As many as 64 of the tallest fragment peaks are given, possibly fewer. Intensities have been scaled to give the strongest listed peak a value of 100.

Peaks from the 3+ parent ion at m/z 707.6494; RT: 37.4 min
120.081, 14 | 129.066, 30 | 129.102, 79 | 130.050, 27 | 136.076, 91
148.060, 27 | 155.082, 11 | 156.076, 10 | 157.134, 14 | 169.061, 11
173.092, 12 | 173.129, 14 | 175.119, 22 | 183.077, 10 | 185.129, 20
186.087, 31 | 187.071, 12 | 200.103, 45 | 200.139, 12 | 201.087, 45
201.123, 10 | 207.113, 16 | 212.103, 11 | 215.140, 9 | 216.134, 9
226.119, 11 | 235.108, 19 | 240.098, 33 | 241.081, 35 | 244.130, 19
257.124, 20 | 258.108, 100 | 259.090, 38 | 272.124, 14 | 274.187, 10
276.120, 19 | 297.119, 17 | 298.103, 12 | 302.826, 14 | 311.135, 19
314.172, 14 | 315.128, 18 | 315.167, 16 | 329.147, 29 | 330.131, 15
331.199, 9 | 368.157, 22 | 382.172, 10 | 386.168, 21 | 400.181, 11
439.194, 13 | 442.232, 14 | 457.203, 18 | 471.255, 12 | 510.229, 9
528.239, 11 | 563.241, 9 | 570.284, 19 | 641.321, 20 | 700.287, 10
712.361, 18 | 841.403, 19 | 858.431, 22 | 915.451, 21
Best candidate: IAEQQAAEGQEGAGAEAYAQE
Est. probability: 50%
Alternatives: LAEQQAAEGQEGAGAEAYAQE - 50%
Explained peaks for the first candidate:
120.081, 14 "n/a" | 129.066, 30 "n/a" | 129.102, 79 "n/a" | 130.050, 27 "y1-H2O" | 136.076, 91 "Y immonium"
148.060, 27 "y1" | 155.082, 11 "n/a" | 156.076, 10 "n/a" | 157.134, 14 "a2" | 169.061, 11 "n/a"
173.092, 12 "n/a" | 173.129, 14 "n/a" | 175.119, 22 "n/a" | 183.077, 10 "n/a" | 185.129, 20 "b2"
186.087, 31 "internal GAG" | 187.071, 12 "n/a" | 200.103, 45 "internal AGA" | 200.139, 12 "n/a" | 201.087, 45 "n/a"
201.123, 10 "n/a" | 207.113, 16 "n/a" | 212.103, 11 "n/a" | 215.140, 9 "n/a" | 216.134, 9 "n/a"
226.119, 11 "n/a" | 235.108, 19 "n/a" | 240.098, 33 "n/a" | 241.081, 35 "n/a" | 244.130, 19 "n/a"
257.124, 20 "internal GAGA" | 258.108, 100 "y2-H2O" | 259.090, 38 "y2-NH3" | 272.124, 14 "internal AAE" | 274.187, 10 "n/a"
276.120, 19 "y2" | 297.119, 17 "internal EGQ-H2O" | 298.103, 12 "n/a" | 302.826, 14 "n/a" | 311.135, 19 "n/a"
314.172, 14 "b3" | 315.128, 18 "internal EGQ" | 315.167, 16 "n/a" | 329.147, 29 "y3-H2O" | 330.131, 15 "y3-NH3"
331.199, 9 "n/a" | 368.157, 22 "internal EQQ-H2O" | 382.172, 10 "n/a" | 386.168, 21 "internal EQQ" | 400.181, 11 "internal QAAE"
439.194, 13 "n/a" | 442.232, 14 "b4" | 457.203, 18 "internal AEQQ" | 471.255, 12 "n/a" | 510.229, 9 "n/a"
528.239, 11 "n/a" | 563.241, 9 "y5-H2O" | 570.284, 19 "b5" | 641.321, 20 "b6" | 700.287, 10 "n/a"
712.361, 18 "b7" | 841.403, 19 "b8" | 858.431, 22 "n/a" | 915.451, 21 "n/a"

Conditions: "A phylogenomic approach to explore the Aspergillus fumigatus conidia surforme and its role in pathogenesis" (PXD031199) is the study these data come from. Sample details: material: conidial surface peptides (trypsin shaving); medium: potato dextrose agar. Peptides were produced with trypsin as the protease. Which instrument? Q Exactive HF.